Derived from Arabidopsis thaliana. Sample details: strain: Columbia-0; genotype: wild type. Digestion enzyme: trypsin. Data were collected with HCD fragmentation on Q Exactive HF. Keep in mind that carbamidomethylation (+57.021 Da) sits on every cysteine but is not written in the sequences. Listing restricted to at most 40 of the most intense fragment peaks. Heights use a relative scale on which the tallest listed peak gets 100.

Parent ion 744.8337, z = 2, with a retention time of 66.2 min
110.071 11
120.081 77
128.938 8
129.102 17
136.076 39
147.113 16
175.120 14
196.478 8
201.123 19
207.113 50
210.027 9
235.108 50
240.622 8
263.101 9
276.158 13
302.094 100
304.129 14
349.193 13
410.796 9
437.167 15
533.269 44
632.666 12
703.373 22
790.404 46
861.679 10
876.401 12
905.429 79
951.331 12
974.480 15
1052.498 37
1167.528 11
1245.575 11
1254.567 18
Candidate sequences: {"FSSDFDSGISAAER": "confident"}
PTMs: none; Calculated mass: 1487.6529 Da; Precursor error: -0.0 ppm; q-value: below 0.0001; Precursor neutral mass: 1487.653 Da; Order not fixed by the main ion series: F1-S2, G8-I9, S10-E13
Assignments:
ion	m/z
y1	175.120
y5	533.269
y7	703.373
y8	790.404
y9	905.429
y10	1052.498
y11	1167.528
y12	1254.567
b2	235.108
b4	437.167
b3-H2O	304.129
a2	207.113
internal-IS	201.123
internal-DF	263.101
imm F	120.081